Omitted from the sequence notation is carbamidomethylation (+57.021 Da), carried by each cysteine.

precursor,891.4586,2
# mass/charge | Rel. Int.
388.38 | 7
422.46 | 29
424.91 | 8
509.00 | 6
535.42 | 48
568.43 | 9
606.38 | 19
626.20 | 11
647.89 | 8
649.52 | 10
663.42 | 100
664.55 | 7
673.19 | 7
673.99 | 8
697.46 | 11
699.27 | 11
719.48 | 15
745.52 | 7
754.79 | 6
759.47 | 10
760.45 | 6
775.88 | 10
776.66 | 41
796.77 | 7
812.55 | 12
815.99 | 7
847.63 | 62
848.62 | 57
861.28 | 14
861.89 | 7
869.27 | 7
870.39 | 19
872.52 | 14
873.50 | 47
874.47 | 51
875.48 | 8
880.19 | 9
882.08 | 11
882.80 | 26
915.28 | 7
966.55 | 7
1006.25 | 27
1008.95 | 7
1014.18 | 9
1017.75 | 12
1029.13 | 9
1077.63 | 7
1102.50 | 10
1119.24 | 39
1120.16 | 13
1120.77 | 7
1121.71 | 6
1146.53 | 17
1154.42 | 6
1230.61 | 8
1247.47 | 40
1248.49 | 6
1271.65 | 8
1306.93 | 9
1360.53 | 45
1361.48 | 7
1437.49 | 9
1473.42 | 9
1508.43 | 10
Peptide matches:
1. CLAMCEQILGALLQR[+6.0201]: 0.99
Formula: C68[13C]6H130N22O22S3
Mass error: -3.8 ppm
Share of listed intensity explained: 49%
Source protein: N-acylglucosamine 2-epimerase (Renbp, P82343)
Position in protein: 386-400
Species: Mus musculus
Observed mass: 1780.903 Da
Residues whose order the peaks leave open: C1-L2, Q7-I8, L13-R15
Explained peaks:
- y3, 422.46
- y4, 535.42
- y5, 606.38
- y6, 663.42
- y6 isotope, 664.55
- y12++, 719.48
- y13++, 754.79
- y7-NH3, 759.47
- y7-NH3 isotope, 760.45
- y7, 776.66
- y8-NH3, 872.52
- b8, 1006.25
- y9, 1017.75
- b9-NH3, 1102.50
- b9, 1119.24
- b9 isotope, 1120.16
- y10, 1146.53
- b11-NH3, 1230.61
- b11, 1247.47
- b11 isotope, 1248.49
- y11, 1306.93
- b12, 1360.53
- b12 isotope, 1361.48

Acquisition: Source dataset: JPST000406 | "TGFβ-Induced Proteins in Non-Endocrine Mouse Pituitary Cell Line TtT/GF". The sample was prepared from Mus musculus. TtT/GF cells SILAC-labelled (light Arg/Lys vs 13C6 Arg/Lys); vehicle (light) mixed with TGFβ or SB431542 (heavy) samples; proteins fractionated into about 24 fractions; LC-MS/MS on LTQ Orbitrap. Recorded for this sample: strain: TtT/GF; material: cultured cells; silac mix: vehicle (light) and TGFβ (heavy); fraction: fraction 8. The digestion used trypsin. For these measurements the instrument was LTQ Orbitrap. Fragment masses are of low resolution, good to about 0.5 m/z.